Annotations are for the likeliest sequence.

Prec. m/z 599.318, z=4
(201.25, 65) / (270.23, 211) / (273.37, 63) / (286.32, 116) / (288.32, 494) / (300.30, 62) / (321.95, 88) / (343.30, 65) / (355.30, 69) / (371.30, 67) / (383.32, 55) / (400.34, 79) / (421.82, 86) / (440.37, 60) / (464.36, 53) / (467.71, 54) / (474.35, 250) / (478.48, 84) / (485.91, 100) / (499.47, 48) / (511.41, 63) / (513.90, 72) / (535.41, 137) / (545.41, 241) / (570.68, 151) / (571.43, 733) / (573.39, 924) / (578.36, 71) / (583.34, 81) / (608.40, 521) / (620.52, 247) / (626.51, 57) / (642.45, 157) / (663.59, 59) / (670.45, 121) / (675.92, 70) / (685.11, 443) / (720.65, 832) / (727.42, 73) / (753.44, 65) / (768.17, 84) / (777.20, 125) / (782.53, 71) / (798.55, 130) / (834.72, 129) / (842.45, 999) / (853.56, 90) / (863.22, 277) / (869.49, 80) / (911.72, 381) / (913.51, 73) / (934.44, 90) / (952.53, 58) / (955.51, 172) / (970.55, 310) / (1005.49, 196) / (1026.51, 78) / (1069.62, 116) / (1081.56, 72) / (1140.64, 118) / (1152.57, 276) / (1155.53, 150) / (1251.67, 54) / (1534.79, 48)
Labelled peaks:
- y2, 288.32
- y4, 474.35
- y5, 571.43
- y5^2, 286.32
- y7, 798.55
- y8, 913.51
- y9, 970.55
- y9^2, 485.91
- y10, 1069.62
- y10^2, 535.41
- y11, 1140.64
- y12^2, 620.52
- y13^2, 685.11
- y14^2, 720.65
- y15^2, 777.20
- y16^2, 834.72
- y18^2, 911.72
- y18^3, 608.40
- b3, 343.30
- b5, 573.39
- b7, 727.42
- b8, 842.45
- b8^2, 421.82
- b9, 955.51
- b9^2, 478.48
- b10^2, 513.90
- b11, 1155.53
- b11^2, 578.36
- b13^2, 663.59
- y2-H2O, 270.23
- y13-H2O^2, 675.92
- y15-H2O^2, 768.17
- a5, 545.41
- a6, 642.45
- y6 or b6, 670.45
- y17^2 or b17^2, 863.22
Shortlist: {"ARDMVPGDIAEVAVGDKVPADIR": "99%"}
PTMs: none
Explained intensity: 80%
Bonds covered: 15 of 22
From protein: Calcium-transporting ATPase (ATP2A1, A0ABM5GSL3)
Residues: 142-164
Measured neutral mass: 2393.243 Da
Order taken from the database: A1-D3, M4-V5, P6-G7, K17-V18, A20-D21, I22-R23

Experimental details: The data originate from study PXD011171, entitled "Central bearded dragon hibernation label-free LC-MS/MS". The sample material stems from Pogona vitticeps. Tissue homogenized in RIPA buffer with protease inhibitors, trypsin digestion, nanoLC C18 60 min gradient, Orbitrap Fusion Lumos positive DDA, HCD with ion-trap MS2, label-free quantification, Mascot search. Proteins were digested with trypsin. The instrument was Orbitrap Fusion Lumos. Fragments were measured at unit resolution, so match them within 0.5 m/z.